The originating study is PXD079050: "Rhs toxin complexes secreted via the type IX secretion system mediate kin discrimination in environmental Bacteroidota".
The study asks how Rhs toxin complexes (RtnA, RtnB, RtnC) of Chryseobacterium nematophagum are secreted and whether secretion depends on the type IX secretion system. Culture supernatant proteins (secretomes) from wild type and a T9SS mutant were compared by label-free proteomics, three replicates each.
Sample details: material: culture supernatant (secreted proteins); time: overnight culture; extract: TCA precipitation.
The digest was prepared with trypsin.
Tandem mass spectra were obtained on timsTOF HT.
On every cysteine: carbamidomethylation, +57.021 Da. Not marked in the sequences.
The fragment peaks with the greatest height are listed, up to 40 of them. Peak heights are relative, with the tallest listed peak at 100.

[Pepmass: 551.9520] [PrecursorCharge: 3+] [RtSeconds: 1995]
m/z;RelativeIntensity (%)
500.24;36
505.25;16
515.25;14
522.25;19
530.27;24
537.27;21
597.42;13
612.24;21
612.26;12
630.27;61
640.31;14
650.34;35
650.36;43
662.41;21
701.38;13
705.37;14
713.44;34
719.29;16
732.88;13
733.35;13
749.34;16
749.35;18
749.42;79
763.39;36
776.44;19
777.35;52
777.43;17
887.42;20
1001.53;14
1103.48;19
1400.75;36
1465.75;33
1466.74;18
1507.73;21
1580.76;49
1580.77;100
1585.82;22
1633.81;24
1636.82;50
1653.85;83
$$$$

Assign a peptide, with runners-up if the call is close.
{"KGEEADFKVIEFNK": "almost certain, 99%"}

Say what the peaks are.
1653.85,p
749.42,y6
630.27,b6
777.35,b7
650.36,y5
763.39,y13²⁺
1507.73,b13
537.27,y4
887.42,b8-H2O
749.35,a7
515.25,b5
612.26,b6-H2O

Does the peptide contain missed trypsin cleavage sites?
Count: 2. Location: after K1 and K8.

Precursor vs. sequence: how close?
The computed m/z is 551.9543; the error is therefore -4.1 ppm.

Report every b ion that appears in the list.
b5, b6, b7 and b13.